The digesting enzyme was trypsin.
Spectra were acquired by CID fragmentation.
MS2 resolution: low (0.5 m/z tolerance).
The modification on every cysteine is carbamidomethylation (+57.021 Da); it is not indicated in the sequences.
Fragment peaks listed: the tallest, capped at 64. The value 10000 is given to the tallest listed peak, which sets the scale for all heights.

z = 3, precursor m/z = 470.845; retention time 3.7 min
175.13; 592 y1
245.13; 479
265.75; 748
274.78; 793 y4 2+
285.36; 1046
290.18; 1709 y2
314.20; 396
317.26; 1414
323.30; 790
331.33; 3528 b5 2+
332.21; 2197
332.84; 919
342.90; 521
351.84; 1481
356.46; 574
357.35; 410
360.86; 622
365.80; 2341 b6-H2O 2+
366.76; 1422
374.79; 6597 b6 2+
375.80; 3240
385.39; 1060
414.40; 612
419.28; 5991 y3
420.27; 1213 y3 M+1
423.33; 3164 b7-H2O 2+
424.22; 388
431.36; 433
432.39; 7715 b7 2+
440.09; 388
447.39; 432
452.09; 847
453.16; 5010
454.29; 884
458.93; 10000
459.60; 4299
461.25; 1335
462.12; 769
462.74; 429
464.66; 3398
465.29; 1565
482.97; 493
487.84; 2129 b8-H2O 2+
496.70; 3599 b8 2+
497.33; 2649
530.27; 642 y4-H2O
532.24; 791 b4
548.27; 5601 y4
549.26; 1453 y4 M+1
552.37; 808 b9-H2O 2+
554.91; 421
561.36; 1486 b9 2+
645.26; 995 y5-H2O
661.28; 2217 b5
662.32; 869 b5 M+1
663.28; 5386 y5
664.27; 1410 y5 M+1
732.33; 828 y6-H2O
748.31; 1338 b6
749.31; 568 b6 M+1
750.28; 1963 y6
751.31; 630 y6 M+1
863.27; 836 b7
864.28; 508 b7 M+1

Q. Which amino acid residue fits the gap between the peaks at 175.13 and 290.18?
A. The observed gap, 115.05, agrees with the residue mass of aspartate (D), 115.03.

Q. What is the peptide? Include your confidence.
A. FHSCESDEEDR
P(correct): 99%

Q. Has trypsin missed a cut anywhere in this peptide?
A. The peptide contains none.